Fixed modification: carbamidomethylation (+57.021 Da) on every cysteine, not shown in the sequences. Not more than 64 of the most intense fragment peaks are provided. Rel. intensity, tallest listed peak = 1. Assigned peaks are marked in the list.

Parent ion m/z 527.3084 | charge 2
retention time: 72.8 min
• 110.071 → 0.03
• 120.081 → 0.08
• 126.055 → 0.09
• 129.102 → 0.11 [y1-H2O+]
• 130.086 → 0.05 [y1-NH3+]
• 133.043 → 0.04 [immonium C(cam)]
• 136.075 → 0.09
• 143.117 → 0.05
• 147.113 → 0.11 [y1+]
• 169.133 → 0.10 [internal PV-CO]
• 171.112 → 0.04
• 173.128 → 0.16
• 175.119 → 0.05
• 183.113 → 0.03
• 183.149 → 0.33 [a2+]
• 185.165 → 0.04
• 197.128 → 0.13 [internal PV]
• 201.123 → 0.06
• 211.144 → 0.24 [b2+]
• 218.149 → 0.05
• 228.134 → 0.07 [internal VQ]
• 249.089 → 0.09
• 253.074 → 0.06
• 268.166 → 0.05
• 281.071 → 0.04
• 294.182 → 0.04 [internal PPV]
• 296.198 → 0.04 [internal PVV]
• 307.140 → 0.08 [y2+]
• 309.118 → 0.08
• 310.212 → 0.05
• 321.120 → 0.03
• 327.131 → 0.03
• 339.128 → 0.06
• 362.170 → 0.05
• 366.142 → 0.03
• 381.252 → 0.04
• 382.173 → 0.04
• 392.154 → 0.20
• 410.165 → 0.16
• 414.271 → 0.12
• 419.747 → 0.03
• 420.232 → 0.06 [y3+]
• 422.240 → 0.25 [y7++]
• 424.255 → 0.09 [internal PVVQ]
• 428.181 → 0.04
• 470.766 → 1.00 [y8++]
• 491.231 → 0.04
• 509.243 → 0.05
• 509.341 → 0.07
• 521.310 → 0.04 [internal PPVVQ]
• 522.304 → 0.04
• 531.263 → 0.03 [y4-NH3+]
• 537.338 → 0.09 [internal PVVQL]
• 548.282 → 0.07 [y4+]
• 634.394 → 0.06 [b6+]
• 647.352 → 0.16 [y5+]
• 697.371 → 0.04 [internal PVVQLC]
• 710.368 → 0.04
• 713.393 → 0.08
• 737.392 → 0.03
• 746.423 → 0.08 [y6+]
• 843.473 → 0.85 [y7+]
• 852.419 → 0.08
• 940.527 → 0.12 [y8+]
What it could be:
* IPPVVQLCK [99%]
PTMs: only the fixed ones; Elemental formula: C48H84N12O12S; Theoretical neutral mass: 1052.6052 Da; Error: -2.8 ppm; Matched intensity: 64%; Bonds covered: 8 of 8; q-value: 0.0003

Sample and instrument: Digestion: trypsin. The fragmentation method was HCD.